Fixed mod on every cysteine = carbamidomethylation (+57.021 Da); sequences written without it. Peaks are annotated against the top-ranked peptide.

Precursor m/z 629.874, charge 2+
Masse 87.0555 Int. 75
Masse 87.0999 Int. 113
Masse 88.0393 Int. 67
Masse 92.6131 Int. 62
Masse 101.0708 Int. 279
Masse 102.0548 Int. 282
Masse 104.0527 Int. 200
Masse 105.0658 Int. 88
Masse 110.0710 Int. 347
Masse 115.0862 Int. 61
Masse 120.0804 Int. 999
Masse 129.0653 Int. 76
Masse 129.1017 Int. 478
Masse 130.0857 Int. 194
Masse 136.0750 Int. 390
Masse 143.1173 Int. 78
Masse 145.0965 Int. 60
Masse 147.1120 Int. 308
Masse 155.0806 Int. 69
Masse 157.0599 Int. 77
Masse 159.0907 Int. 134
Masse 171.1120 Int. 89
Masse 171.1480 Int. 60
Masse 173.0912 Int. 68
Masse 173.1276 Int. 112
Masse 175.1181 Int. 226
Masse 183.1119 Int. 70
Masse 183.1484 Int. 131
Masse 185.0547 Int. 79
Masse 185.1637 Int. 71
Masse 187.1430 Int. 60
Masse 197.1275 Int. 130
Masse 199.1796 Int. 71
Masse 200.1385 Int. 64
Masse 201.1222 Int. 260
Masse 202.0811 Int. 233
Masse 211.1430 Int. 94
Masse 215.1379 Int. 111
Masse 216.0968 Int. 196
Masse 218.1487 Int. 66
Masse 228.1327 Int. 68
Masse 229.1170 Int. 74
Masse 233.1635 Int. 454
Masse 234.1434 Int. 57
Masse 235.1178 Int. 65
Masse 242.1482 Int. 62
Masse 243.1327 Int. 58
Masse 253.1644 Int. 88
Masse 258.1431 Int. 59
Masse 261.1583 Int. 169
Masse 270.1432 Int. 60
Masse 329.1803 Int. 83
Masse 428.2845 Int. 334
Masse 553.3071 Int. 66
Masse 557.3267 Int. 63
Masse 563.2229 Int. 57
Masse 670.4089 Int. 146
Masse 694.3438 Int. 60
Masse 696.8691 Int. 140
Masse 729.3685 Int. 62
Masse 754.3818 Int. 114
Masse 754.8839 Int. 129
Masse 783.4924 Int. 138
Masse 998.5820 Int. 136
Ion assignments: 147.11: y(1), 218.15: y(2), 428.28: y(4), 557.33: y(5), 670.41: y(6), 783.49: y(7), 998.58: y(9), 261.16: b(2), 129.10: y(1)-H2O, 130.09: y(1)-NH3, 200.14: y(2)-H2O, 201.12: y(2)-NH3, 233.16: a(2), 329.18: internal LSQ, 101.07: Q immonium, 102.05: E immonium, 120.08: F immonium
Likeliest peptide: FLSQILEPLAK 99%
Molecular formula: C60H99N13O16; Bond coverage: 7 of 10; Taxon: Sparus aurata; Order taken from the database: F1-L2, S3-Q4, P8-L9

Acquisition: Taxon: Sparus aurata. Sample details: material: skin mucus; treatment: hypoxia. The protein sample was treated with trypsin for digestion. The measurements were made on Q Exactive.